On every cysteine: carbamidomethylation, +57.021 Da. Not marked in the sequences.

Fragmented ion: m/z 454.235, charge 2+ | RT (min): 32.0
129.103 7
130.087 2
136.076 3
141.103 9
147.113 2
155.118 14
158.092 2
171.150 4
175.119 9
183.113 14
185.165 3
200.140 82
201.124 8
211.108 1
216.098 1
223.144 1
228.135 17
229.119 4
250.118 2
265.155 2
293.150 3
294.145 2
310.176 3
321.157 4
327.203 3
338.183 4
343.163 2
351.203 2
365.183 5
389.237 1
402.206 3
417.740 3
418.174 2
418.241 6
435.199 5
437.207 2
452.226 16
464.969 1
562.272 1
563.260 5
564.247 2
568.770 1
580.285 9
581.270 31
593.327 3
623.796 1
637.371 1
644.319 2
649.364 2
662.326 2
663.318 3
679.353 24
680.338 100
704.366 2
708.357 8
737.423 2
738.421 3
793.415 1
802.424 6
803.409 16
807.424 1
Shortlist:
#1 NIVQ[Deamidated]NYR (prob. 0.99)
Mods: deamidation on Q4 | Calculated mass: 906.4559 Da | Share of listed intensity explained: 63% | Protein match: Sideroflexin-3 (SFXN3, Q9BWM7) | Residues: 48-54 | Protein's organism: Homo sapiens | Order not fixed by the main ion series: none
Ion assignments: y1 175.119, y2 338.183, y3 452.226, y4 581.270, y5 680.338, y6 793.415, b2 228.135, b3 327.203, y1-NH3 158.092, y2-NH3 321.157, y3-NH3 435.199, y4-H2O 563.260, y4-NH3 564.247, b2-NH3 211.108, b3-NH3 310.176, a2 200.140, internal-VQ[Deamidated]-CO 201.124, internal-VQ[Deamidated] 229.119, internal-VQ[Deamidated]N 343.163, imm Y 136.076

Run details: Sample origin: Homo sapiens. Protease: trypsin. Ions fragmented via HCD.